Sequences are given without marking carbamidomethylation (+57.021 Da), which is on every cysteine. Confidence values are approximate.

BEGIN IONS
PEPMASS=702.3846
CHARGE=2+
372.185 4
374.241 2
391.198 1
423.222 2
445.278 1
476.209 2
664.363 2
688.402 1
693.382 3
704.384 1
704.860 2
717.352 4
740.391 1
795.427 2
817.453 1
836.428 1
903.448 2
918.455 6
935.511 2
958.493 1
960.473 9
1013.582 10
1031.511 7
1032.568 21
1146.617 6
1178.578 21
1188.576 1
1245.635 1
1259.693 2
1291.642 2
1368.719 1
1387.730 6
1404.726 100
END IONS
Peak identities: 372.185 [b4]; 423.222 [y3]; 664.363 [y5]; 740.391 [b7]; 935.511 [y7]; 1032.568 [y8]; 1146.617 [y9]; 1259.693 [y10]
Proposed peptides:
#1 GSLNPGK(hib)QLFEK (confidence 0.90)
PTMs: hydroxyisobutyrylation on K7 | Calculated monoisotopic mass: 1402.7456 Da | Backbone bonds with an ion: 6 of 11 | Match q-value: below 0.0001 | Residues whose order the peaks leave open: G1-S2, G6-K7, Q8-L9, F10-K12

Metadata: Material from Mus musculus was analysed. The sample: material: kidney. Proteolysis: trypsin. Measurements were performed with timsTOF Pro as the instrument. Processing: isotope clusters collapsed and converted to charge 1; other peaks left as measured.